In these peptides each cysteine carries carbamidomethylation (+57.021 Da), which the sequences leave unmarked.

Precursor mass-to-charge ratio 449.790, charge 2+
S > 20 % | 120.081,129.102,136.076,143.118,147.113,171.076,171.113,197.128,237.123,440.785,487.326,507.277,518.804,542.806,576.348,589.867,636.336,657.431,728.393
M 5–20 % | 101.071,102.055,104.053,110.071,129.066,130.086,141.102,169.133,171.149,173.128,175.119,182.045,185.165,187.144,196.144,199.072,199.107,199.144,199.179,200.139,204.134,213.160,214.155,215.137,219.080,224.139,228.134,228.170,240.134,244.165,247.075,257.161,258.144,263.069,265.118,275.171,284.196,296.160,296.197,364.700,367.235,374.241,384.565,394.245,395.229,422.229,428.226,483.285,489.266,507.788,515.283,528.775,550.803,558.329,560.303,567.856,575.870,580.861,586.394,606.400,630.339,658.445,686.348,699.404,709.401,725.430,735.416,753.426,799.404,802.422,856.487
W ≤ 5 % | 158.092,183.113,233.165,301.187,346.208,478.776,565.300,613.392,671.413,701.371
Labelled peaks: {"y1-H2O": 129.102, "precursor-H2O++": 440.785, "y6": 657.431, "y4": 487.326, "y1": 147.113, "a2": 214.155, "a1": 101.071, "y4++": 244.165, "y2-NH3": 258.144, "y1-NH3": 130.086, "y2": 275.171, "y5": 586.394, "y3": 374.241, "y2-H2O": 257.161, "b6-H2O": 606.400, "b4-NH3": 395.229, "b2-H2O": 224.139, "b4-H2O": 394.245, "b3-NH3": 296.160}
Match: QIAVLVQK (firm, 99%)
Modified residues: none | Matched intensity: 26% | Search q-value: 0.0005

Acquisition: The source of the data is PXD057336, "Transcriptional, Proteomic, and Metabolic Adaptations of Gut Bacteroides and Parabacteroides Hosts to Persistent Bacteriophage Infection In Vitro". The protease used was trypsin. Instrument used: Orbitrap Exploris 480. Fragmentation used: HCD.